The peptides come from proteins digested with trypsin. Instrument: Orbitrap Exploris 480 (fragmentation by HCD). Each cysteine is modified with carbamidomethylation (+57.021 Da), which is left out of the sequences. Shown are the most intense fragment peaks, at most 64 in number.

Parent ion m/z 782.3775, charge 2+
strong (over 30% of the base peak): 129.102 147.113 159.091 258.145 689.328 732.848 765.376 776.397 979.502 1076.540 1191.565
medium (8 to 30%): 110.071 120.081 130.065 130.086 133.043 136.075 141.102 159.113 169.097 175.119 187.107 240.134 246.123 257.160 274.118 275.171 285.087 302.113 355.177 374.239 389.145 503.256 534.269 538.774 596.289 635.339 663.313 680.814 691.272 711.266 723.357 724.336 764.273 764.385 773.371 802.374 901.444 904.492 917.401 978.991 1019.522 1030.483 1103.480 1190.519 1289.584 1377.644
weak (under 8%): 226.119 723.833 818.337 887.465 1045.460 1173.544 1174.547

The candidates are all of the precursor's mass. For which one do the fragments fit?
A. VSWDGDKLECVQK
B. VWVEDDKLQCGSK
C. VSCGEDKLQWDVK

A - VSWDGDKLECVQK.

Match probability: 99%
Peak identities: y1 = 147.113, y2 = 275.171, y3 = 374.239, y4 = 534.269, y5 = 663.313, y6 = 776.397, y7 = 904.492, y8 = 1019.522, y9 = 1076.540, y9 2+ = 538.774, y10 = 1191.565, y10 2+ = 596.289, y11 = 1377.644, y11 2+ = 689.328, y12 2+ = 732.848, b2 = 187.107, b8 = 901.444, b9 = 1030.483, b10 = 1190.519, b11 = 1289.584, y1-H2O = 129.102, y1-NH3 = 130.086, y2-H2O = 257.160, y2-NH3 = 258.145, y7-NH3 = 887.465, y10-NH3 = 1174.547, y11-NH3 2+ = 680.814, y12-H2O 2+ = 723.833, y12-NH3 2+ = 724.336, b2-H2O = 169.097, b3-H2O = 355.177, a2 = 159.113, precursor-H2O 2+ = 773.371, int(SW-CO) = 246.123, int(SW) = 274.118, int(WD) = 302.113, int(SWD) = 389.145, imm(C(cam)) = 133.043, imm(W) = 159.091